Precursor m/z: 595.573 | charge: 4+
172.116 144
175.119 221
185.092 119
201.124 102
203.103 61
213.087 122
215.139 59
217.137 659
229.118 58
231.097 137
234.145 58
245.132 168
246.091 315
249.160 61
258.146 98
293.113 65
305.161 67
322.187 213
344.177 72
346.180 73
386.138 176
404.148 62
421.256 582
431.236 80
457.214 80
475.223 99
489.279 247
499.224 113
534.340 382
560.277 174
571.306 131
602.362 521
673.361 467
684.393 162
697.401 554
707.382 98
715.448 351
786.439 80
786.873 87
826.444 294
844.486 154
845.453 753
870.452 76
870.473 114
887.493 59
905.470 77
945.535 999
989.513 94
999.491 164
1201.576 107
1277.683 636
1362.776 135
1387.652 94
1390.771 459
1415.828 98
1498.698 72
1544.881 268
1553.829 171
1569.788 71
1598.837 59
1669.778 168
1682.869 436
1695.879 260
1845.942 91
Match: KVDVEIPPRNEIYEYIVFR
Confidence: high, 99%
Next best: nothing close
Modifications: none
Elemental formula: C111H171N27O31
Theoretical neutral mass: 2378.2634 Da
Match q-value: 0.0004
Species: Nematostella vectensis
Measured neutral mass: 2378.263 Da
Order not shown by the fragments: K1-E5, P8-E11
Peak assignments:
175.119 → y1
305.161 → y2-NH3
322.187 → y2
421.256 → y3
431.236 → b8-NH3 2+
534.340 → y4
571.306 → b5
684.393 → b6
697.401 → y5
707.382 → int. PPRNEI
826.444 → y6
989.513 → y7
1277.683 → b11
1362.776 → a12
1390.771 → b12
1553.829 → b13
1598.837 → y12
1682.869 → b14
1695.879 → y13
1845.942 → b15

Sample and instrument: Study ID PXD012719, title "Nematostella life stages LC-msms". The sample comes from Nematostella vectensis. Eggs dejellied with cysteine; lysis in 8 M urea/ammonium bicarbonate, DTT/iodoacetamide, trypsin digestion, C18 StageTip desalting; nanoUHPLC 180-min gradient on 50 cm PepMap C18, Q Exactive Plus, data-dependent top-15 HCD. enzyme=trypsin. These are deconvoluted peaks, so an ion of higher charge, the precursor included, can appear at its 1+ m/z.